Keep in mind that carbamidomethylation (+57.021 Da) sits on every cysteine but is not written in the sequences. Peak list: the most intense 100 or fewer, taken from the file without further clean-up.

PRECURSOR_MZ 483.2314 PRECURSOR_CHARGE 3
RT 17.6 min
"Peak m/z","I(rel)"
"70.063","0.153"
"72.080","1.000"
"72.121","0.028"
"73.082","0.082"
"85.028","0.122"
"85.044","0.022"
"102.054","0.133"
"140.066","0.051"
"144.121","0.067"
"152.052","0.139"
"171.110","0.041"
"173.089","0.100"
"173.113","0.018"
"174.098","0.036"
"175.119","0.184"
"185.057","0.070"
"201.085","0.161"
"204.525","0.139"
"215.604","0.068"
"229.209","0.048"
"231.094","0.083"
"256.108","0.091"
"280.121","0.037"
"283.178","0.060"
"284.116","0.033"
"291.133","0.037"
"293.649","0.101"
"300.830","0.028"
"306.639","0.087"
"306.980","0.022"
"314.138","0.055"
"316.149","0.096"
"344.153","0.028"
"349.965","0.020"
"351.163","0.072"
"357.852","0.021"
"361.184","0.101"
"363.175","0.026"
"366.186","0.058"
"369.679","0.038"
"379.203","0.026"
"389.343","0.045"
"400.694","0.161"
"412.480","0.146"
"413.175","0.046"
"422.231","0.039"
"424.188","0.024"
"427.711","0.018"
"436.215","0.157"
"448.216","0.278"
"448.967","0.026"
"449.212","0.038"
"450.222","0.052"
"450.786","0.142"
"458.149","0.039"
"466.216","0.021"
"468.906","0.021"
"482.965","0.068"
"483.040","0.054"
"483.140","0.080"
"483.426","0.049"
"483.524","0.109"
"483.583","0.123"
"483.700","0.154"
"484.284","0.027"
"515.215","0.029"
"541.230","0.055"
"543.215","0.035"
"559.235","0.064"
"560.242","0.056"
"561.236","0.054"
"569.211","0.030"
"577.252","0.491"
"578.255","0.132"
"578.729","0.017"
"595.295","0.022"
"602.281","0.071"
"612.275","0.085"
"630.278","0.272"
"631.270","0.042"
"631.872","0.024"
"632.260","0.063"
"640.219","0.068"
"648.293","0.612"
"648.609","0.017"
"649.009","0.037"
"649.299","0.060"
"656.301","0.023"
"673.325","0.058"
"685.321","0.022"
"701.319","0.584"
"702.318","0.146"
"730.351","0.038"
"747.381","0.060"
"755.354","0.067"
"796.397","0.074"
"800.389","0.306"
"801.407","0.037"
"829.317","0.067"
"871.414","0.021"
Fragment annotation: [(175.119, "y1"), (361.184, "y3"), (448.216, "y4"), (577.252, "y5"), (648.293, "y6"), (559.235, "b5"), (280.121, "b5++"), (630.278, "b6"), (701.319, "b7"), (351.163, "b7++"), (800.389, "b8"), (400.694, "b8++"), (871.414, "b9"), (436.215, "b9++"), (344.153, "y3-NH3"), (215.604, "y4-H2O++"), (631.270, "y6-NH3"), (541.230, "b5-H2O"), (612.275, "b6-H2O"), (306.639, "b6-H2O++"), (427.711, "b9-NH3++"), (673.325, "a7"), (201.085, "AE internal"), (72.080, "imm(V)"), (102.054, "imm(E)"), (73.082, "imm(V) isotope"), (578.255, "y5 isotope"), (649.299, "y6 isotope"), (702.318, "b7 isotope")]
Peptide: RDEGTAAVAESADR (near certain, 99%)
Mods: none | Formula: C56H94N20O25 | Calculated mass: 1446.6699 Da | Matched intensity: 58% | Protein match: 2-oxo acid dehydrogenase subunit E2 (pdhC, I3R8Q8) | Location: 179-192 | Species: Haloferax mediterranei | Neutral mass: 1446.672 Da

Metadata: Material from Haloferax mediterranei ATCC 33500 was analysed. Peptides were produced with trypsin as the protease. Method used for fragmentation: CID.